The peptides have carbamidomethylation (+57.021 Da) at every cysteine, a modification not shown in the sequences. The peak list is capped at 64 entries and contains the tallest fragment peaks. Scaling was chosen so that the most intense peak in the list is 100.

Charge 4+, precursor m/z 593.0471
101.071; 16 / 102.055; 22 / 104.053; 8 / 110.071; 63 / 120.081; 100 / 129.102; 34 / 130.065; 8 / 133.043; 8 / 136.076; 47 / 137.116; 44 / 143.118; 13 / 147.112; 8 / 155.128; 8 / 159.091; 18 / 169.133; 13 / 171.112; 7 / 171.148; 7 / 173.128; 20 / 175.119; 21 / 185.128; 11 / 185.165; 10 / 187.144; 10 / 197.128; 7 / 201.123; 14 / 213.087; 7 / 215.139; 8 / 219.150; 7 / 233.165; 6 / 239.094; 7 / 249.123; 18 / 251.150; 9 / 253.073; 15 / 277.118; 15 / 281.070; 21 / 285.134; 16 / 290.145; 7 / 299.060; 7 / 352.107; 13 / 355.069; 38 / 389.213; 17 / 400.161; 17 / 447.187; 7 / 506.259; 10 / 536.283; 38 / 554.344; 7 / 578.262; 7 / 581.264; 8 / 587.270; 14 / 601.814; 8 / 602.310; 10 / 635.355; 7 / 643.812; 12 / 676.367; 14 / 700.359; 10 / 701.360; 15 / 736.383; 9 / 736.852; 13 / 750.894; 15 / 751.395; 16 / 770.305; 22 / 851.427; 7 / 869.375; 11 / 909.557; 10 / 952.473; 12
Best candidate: FHDPDSAVVAQHLTN[Deamidated]TVFVDR
Estimated confidence: confident
Elemental formula: C105H157N29O34
Precursor error: +6.1 ppm
Cleavages seen: 13 of 20
From protein: Serine/arginine-rich splicing factor 11 (SRSF11, Q05519)
Neutral mass: 2368.159 Da
Annotation:
immonium Q	101.071
immonium H	110.071
immonium F	120.081
y1	175.119
b2	285.134
y2	290.145
y3	389.213
b3	400.161
y4	536.283
y10^2	601.814
y10^2+i	602.310
y5	635.355
y12^2	701.360
y13^2	750.894
y13^2+i	751.395
b7	770.305
y7	851.427
b8	869.375
y8	952.473

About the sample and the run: The sample analysed here came from Homo sapiens. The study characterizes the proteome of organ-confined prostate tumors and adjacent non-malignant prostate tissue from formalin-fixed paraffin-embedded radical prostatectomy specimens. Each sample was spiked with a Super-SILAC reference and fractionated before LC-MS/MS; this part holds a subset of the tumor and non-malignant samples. Recorded for this sample: material: prostate tissue (FFPE radical prostatectomy); extract: whole cell protein extract, SAX fractionated; method: Super-SILAC spike-in reference, Q Exactive. Digestion of the proteins employed trypsin. The data were collected using HCD fragmentation.